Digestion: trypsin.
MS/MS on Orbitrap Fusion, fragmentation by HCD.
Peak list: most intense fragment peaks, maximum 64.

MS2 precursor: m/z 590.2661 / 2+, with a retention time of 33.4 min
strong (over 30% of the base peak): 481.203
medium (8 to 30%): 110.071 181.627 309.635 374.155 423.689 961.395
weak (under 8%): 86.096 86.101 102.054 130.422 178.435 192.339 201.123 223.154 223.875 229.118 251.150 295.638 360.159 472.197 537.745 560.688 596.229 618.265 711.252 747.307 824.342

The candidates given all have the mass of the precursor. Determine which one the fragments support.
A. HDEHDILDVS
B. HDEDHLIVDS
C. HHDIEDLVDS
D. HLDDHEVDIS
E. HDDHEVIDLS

Candidate D: HLDDHEVDIS. Matched fragment ions of the b and y series: 3 for A, 3 for B, 3 for C, 9 for D and 4 for E.

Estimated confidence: 99%
Assigned peaks: Imm-L/I = 86.096, Imm-E = 102.054, Imm-H = 110.071, y2-H2O = 201.123, a2 = 223.154, int. LD = 229.118, b2 = 251.150, b5^2 = 309.635, b6^2 = 374.155, b7^2 = 423.689, b8-H2O^2 = 472.197, b4 = 481.203, b9^2 = 537.745, b5 = 618.265, b6 = 747.307, b8 = 961.395